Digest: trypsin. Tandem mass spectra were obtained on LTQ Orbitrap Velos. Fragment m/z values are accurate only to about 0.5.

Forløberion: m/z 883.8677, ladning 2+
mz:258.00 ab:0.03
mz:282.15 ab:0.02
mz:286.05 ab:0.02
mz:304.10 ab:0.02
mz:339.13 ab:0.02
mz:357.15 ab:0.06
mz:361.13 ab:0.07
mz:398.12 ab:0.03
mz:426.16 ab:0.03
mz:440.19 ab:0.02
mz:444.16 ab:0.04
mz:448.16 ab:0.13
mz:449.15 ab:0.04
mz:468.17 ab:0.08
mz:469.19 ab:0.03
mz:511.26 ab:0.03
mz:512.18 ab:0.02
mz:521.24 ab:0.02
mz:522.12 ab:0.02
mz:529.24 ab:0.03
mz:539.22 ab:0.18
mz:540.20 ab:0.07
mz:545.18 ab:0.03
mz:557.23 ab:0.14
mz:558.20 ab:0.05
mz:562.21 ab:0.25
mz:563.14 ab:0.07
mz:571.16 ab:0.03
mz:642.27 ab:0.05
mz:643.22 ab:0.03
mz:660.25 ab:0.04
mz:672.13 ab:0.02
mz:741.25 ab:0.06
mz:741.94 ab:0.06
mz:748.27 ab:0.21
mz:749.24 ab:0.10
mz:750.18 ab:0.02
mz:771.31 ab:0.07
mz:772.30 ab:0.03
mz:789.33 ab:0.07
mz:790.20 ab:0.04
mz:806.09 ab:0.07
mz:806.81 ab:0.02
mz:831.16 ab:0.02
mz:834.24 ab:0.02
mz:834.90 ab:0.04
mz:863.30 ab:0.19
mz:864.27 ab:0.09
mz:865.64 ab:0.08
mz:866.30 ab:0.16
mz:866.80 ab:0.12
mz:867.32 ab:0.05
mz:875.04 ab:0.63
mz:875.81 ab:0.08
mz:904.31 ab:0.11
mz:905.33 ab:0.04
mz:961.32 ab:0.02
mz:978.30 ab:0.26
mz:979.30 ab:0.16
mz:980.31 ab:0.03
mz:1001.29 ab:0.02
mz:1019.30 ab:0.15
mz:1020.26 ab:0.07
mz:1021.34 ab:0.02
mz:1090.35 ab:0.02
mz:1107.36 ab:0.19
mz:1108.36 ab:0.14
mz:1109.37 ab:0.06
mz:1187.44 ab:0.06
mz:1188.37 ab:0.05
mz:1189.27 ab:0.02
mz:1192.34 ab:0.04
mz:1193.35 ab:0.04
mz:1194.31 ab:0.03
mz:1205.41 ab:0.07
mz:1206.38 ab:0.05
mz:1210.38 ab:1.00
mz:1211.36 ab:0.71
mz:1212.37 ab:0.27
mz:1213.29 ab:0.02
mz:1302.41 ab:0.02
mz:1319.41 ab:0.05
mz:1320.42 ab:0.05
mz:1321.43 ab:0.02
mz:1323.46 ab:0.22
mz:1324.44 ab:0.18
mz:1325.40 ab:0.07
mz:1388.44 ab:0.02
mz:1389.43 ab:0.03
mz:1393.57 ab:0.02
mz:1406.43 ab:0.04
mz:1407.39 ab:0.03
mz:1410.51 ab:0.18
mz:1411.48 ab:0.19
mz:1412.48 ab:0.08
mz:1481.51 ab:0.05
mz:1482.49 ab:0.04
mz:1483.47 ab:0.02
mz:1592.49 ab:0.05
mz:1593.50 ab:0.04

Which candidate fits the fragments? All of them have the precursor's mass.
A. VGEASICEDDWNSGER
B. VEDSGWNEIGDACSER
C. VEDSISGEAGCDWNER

Choose A, VGEASICEDDWNSGER. Count of matched b and y ions: 27 for A, 5 for B and 4 for C.

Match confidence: 0.99
Fragment annotation: 258.00 = a3, 304.10 = y2, 339.13 = b4-H2O, 357.15 = b4, 361.13 = y3, 426.16 = b5-H2O, 444.16 = b5, 448.16 = y4, 449.15 = y4 iso1, 529.24 = a6, 539.22 = b6-H2O, 557.23 = b6, 558.20 = b6 iso1, 562.21 = y5, 563.14 = y5 iso1, 642.27 = b7-H2O, 660.25 = b7, 741.25 = y13^2, 748.27 = y6, 749.24 = y6 iso1, 771.31 = b8-H2O, 772.30 = b8-H2O iso1, 789.33 = b8, 790.20 = b8 iso1, 834.24 = y15^2, 863.30 = y7, 864.27 = y7 iso1, 875.04 = precursor-H2O^2, 904.31 = b9, 905.33 = b9 iso1, 961.32 = y8-NH3, 978.30 = y8, 979.30 = y8 iso1, 1001.29 = b10-H2O, 1019.30 = b10, 1020.26 = b10 iso1, 1090.35 = y9-NH3, 1107.36 = y9, 1108.36 = y9 iso1, 1187.44 = b11-H2O, 1188.37 = b11-H2O iso1, 1192.34 = y10-H2O, 1205.41 = b11, 1206.38 = b11 iso1, 1210.38 = y10, 1211.36 = y10 iso1, 1302.41 = b12-NH3, 1319.41 = b12, 1320.42 = b12 iso1, 1323.46 = y11, 1324.44 = y11 iso1, 1388.44 = b13-H2O, 1389.43 = b13-NH3, 1406.43 = b13, 1407.39 = b13 iso1, 1410.51 = y12, 1411.48 = y12 iso1, 1481.51 = y13, 1482.49 = y13 iso1